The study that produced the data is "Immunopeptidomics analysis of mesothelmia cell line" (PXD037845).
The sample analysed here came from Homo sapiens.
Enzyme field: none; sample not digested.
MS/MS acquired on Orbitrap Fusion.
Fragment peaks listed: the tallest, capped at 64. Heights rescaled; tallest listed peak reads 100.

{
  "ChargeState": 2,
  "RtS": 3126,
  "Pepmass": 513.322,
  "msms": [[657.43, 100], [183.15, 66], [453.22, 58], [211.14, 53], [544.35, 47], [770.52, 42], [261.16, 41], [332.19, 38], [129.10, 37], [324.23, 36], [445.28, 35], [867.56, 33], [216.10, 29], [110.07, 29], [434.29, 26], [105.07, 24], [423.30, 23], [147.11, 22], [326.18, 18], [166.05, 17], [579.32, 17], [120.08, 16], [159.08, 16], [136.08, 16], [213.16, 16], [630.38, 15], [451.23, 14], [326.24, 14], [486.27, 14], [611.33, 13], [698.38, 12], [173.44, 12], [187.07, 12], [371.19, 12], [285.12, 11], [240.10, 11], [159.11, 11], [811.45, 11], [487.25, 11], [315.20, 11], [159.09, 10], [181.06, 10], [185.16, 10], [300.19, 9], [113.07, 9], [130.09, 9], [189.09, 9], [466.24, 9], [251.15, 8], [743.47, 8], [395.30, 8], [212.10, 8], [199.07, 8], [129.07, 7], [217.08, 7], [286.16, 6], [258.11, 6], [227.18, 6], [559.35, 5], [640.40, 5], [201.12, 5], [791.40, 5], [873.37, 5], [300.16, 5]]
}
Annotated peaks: [(147.11, "y(1)+"), (261.16, "y(2)+"), (332.19, "y(3)+"), (445.28, "y(4)+"), (544.35, "y(5)+"), (657.43, "y(6)+"), (770.52, "y(7)+"), (867.56, "y(8)+"), (434.29, "y(8)++"), (159.08, "b(2)+"), (129.10, "y(1)-H2O+"), (130.09, "y(1)-NH3+"), (640.40, "y(6)-NH3+"), (324.23, "PLL internal"), (326.24, "LLV internal"), (423.30, "PLLV internal")]
What it could be:
- GTPLLVIANK	0.99
Molecular formula: C47H84N12O13
Monoisotopic mass: 1024.6281 Da
Matched intensity: 43%
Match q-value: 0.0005
Protein match: ADP-ribosylation factor-like protein 4C (ARL4C, P56559)
Taxon: Homo sapiens
Observed mass: 1024.629 Da